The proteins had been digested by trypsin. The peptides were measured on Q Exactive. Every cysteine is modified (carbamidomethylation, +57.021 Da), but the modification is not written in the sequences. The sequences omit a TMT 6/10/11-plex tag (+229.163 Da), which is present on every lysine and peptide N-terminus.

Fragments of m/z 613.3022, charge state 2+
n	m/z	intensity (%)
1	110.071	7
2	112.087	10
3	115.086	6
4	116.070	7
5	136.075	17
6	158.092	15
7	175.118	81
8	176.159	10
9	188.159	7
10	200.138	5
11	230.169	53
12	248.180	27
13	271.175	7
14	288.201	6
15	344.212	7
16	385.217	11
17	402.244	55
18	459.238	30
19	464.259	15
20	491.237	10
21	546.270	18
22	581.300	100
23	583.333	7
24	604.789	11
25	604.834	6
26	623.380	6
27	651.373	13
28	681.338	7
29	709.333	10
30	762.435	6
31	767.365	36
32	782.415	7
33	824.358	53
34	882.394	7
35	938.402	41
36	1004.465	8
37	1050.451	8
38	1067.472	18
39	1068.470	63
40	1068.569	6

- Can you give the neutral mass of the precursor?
  Taking the proton mass 1.00728 off the m/z and then multiplying by 2 gives 1224.590 Da.

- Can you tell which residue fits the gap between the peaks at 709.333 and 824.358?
  That is a gap of 115.025, so it matches aspartate (D) (residue mass 115.027).

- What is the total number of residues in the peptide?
  Peptide length = 8 residues.

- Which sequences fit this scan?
  NDSYDNIR
Posterior probability: 99%
Other candidates: none

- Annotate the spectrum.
  * 112.087 = imm. R-NH3
* 136.075 = imm. Y
* 158.092 = y1-NH3+
* 175.118 = y1+
* 230.169 = intact tag
* 271.175 = y2-NH3+
* 288.201 = y2+
* 344.212 = b1+
* 385.217 = y3-NH3+
* 402.244 = y3+
* 459.238 = b2+
* 546.270 = b3+
* 604.789 = prec-NH3++
* 681.338 = a4+
* 709.333 = b4+
* 767.365 = y6+
* 824.358 = b5+
* 882.394 = y7+
* 938.402 = b6+

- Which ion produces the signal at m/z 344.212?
  Ion: b1+. m/z: 344.212. Corresponds to the first residue (N), charge 1+.

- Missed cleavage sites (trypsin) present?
  None.

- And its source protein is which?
  Coronin (NEMVEDRAFT_v1g12130, A7SAI2), residues 20 to 27.

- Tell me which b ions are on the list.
  b1, b2, b3, b4, b5 and b6.